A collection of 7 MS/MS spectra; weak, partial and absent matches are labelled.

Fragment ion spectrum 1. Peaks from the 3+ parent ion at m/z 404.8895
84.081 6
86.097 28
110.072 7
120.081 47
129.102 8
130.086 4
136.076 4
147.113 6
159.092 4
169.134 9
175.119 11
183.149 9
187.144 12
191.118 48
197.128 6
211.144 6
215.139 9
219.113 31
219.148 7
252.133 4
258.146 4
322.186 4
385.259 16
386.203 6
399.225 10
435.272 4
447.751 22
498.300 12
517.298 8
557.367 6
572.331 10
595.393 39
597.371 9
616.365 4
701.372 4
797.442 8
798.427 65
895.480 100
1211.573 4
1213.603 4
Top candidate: AFVPPQ[Deamidated]HFIR [probable]
Mods: deamidation on Q6
Calculated monoisotopic mass: 1211.6451 Da
Error: +1.3 ppm
Matched intensity: 61%
Peak annotations:
y7 895.480
y6 798.427
a2 191.118
immonium F 120.081
b2 219.113
immonium L/I 86.097
y1 175.119
y4 572.331
internal VP-CO 169.134
immonium H 110.072
internal VP 197.128
y5 701.372
y3 435.272

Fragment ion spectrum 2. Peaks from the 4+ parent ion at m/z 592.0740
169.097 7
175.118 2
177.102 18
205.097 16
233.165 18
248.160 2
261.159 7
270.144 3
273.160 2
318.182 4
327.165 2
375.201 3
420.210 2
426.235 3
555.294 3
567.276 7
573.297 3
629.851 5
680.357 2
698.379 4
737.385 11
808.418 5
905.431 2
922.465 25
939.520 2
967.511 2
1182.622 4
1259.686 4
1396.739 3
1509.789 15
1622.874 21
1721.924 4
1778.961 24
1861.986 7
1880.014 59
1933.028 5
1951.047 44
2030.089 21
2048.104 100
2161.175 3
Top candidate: GFLPATGVLNHYRPVAVS[Formyl]PSVR [uncertain]; GFLPATGVLNHYRPVAVSPS[Formyl]VR [uncertain]
Peak annotations for the first candidate:
y19 2048.104
y17 1880.014
y18 1951.047
y16 1778.961
y19-H2O 2030.089
b15 1622.874
internal FL-CO 233.165
a2 177.102
b2 205.097
y13 1509.789
internal PA 169.097
y17-H2O 1861.986
internal FL 261.159
y11^2+ 629.851
y18-H2O 1933.028
b3 318.182
y12^2+ 698.379
y15 1721.924
internal PATGV 426.235
y20 2161.175
internal PAT 270.144
y5-H2O 555.294
y5 573.297
internal PATG 327.165
y9 939.520
y18-NH3^2+ 967.511
y1 175.118

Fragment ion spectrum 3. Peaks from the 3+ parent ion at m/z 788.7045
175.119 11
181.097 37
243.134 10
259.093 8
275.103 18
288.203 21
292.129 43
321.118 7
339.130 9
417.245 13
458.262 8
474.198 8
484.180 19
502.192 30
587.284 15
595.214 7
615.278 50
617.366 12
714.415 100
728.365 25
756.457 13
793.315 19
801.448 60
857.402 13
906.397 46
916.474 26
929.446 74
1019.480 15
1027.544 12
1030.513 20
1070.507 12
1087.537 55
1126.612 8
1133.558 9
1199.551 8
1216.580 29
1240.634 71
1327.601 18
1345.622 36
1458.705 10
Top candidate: YQPD[Dehydrated]GSYLIEEGNDSPSLELR [favoured]; YQPDGS[Dehydrated]YLIEEGNDSPSLELR [outside chance]
Peak annotations for the first candidate:
y6 714.415
y7 801.448
y10 1087.537
internal PD[Dehydrated]GSYL 615.278
b8 906.397
b2 292.129
y12 1345.622
internal PD[Dehydrated]GSY 502.192
y11 1216.580
y8 916.474
y2 288.203
y9 1030.513
b7 793.315
y12-H2O 1327.601
b2-NH3 275.103
b9 1019.480
y3 417.245
y5 617.366
y10-NH3 1070.507
y1 175.119
internal IE 243.134
y13 1458.705
internal PD[Dehydrated]GS 339.130
y11-NH3 1199.551
internal EE 259.093

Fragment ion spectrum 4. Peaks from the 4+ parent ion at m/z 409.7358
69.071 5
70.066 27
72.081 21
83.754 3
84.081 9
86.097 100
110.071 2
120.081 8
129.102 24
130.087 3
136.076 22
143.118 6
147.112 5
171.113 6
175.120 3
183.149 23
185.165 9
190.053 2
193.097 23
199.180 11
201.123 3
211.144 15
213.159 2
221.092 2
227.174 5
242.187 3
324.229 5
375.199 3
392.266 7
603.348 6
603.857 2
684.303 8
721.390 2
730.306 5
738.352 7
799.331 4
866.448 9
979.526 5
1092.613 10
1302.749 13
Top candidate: IGYPIIIKPT[Formyl]HGGGGK [probable]
Mods: formylation on T10
Calculated monoisotopic mass: 1634.9144 Da
Error: -0.2 ppm
Matched intensity: 81%
Peak annotations:
immonium L/I 86.097
immonium P 70.066
y1-H2O 129.102
internal PI-CO 183.149
internal GY-CO 193.097
immonium Y 136.076
internal PI 211.144
y13 1302.749
internal II-CO 199.180
y11 1092.613
immonium K-NH3 84.081
y9 866.448
y8 738.352
a2 143.118
y12^2+ 603.348
b2 171.113
y10 979.526
internal II 227.174
internal PII 324.229
y1 147.112
y1-NH3 130.087
y5 375.199
internal IK 242.187
immonium H 110.071
internal GY 221.092

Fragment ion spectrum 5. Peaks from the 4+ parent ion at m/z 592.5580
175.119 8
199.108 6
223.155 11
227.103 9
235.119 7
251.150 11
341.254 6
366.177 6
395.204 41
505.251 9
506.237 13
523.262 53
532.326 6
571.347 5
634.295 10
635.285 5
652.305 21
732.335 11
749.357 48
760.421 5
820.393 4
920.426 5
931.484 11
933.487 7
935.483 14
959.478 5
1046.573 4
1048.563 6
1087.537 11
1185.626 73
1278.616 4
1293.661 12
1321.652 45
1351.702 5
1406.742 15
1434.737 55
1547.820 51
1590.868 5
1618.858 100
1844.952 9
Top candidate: KLVTEAD[Dehydrated]GYQPHLIAPEQGYR [favoured]
Peak annotations:
b15 1618.858
b13 1434.737
y4 523.262
b14 1547.820
y6 749.357
b12 1321.652
y3 395.204
y5 652.305
a13 1406.742
y4-NH3 506.237
a12 1293.661
y6-NH3 732.335
b10 1087.537
internal HL 251.150
a9 931.484
internal HL-CO 223.155
y5-H2O 634.295
b17 1844.952
internal PE 227.103
y4-H2O 505.251
y1 175.119
internal PH 235.119
y8 933.487
y6-H2O^2+ 366.177
internal PHLIA 532.326
b3 341.254
internal PE-CO 199.108
b9 959.478
a15 1590.868
b5 571.347
y7 820.393

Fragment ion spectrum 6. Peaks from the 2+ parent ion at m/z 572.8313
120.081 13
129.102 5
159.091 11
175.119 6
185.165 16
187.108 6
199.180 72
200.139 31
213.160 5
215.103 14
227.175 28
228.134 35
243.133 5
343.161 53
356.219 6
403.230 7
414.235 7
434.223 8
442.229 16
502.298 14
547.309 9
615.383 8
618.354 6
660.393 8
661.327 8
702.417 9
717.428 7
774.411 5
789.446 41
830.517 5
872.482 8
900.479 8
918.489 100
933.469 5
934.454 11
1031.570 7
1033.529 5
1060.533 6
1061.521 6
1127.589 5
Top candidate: LIESSIVS[Formyl]IR [probable]
Mods: formylation on S8
Calculated monoisotopic mass: 1143.6499 Da
Error: -1.7 ppm
Matched intensity: 56%
Peak annotations:
y8 918.489
a2 199.180
y7 789.446
b2 227.175
internal IV-CO 185.165
y4 502.298
internal VS[Formyl] 215.103
y6 702.417
y8-H2O 900.479
y5 615.383
y3 403.230
y9 1031.570
y1 175.119
b3 356.219
internal VS[Formyl]-CO 187.108
internal IE 243.133
internal IV 213.160

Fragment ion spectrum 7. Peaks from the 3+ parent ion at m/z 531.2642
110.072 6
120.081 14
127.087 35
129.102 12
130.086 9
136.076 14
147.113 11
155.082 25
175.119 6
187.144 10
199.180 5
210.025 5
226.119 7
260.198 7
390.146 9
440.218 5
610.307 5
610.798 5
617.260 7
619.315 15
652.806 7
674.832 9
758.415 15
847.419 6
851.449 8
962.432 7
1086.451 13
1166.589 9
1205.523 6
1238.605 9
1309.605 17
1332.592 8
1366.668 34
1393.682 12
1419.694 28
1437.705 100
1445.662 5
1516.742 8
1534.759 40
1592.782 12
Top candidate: GPAEATVDAVHFVLK and a calcium ion in place of two protons (+37.947 Da), position not fixed by the fragments [probable]
Peak annotations:
y13 1437.705
y14 1534.759
a2 127.087
y12 1366.668
y13-H2O 1419.694
b2 155.082
y11^2+ 619.315
immonium F 120.081
b11 1086.451
y1-H2O 129.102
y1 147.113
y12-H2O^2+ 674.832
y1-NH3 130.086
y10 1166.589
y14-H2O 1516.742
b13 1332.592
b3 226.119
y2 260.198
b12^2+ 617.260
immonium H 110.072
b14 1445.662
y11-NH3^2+ 610.798
y11-H2O^2+ 610.307

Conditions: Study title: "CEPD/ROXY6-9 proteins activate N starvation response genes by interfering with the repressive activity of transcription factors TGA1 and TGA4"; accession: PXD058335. Source species: Arabidopsis thaliana. Proximity labeling (TurboID) was used to identify proteins near the glutaredoxin-like protein ROXY9/CEPD in Arabidopsis roots, to understand how CEPDs activate nitrogen starvation response genes through TGA1/TGA4 transcription factors. Roots from UBQ10:HA2-TurboID-ROXY9 lines (cepd quadruple mutant background) and a UBQ10:HA2-TurboID control line, grown under full-nutrition or full-to-low nitrogen transfer regimes, were biotin-labeled in 4 independent experiments. The protease used was trypsin. MS instrument: Q Exactive HF. Fragment m/z values are singly charged equivalents where a charge could be assigned, and as recorded otherwise.